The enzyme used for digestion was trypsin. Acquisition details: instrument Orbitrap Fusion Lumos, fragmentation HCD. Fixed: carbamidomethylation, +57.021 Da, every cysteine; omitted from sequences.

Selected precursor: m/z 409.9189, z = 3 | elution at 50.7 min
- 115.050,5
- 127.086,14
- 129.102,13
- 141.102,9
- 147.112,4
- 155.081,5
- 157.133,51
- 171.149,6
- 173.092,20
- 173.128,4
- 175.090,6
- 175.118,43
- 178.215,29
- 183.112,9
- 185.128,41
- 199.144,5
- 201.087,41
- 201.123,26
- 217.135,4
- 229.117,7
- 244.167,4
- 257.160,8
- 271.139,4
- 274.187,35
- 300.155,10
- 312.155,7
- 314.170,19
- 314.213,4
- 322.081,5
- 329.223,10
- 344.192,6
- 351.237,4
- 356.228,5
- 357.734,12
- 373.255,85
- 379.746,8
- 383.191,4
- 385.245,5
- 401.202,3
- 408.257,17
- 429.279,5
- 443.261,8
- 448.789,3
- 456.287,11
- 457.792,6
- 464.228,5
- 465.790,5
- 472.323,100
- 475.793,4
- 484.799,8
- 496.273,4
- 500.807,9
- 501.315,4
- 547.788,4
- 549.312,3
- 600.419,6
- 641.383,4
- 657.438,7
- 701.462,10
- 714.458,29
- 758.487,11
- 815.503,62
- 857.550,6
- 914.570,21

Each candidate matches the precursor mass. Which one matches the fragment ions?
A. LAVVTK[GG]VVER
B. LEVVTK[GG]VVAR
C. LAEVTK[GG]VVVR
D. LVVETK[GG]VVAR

Answer: C
Matched b and y ion counts: 2 for A, 1 for B, 12 for C and 1 for D.

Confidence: firm
Peak assignments: a2 at 157.13 | int(VV-CO) at 171.15 | int(AE-CO) at 173.09 | int(VT-CO) at 173.13 | y1 at 175.12 | int(VT-H2O) at 183.11 | b2 at 185.13 | int(VV) at 199.14 | int(AE) at 201.09 | int(VT) at 201.12 | int(EV) at 229.12 | y2-NH3 at 257.16 | y2 at 274.19 | int(AEV) at 300.16 | b3 at 314.17 | int(TK[GG]) at 344.19 | y3-NH3 at 356.23 | y5^2 at 357.73 | y3 at 373.26 | int(AEVT) at 401.20 | y6^2 at 408.26 | int(VTK[GG]) at 443.26 | y7-H2O^2 at 448.79 | y7^2 at 457.79 | y4 at 472.32 | b5-H2O at 496.27 | y5 at 714.46 | y6 at 815.50 | y7 at 914.57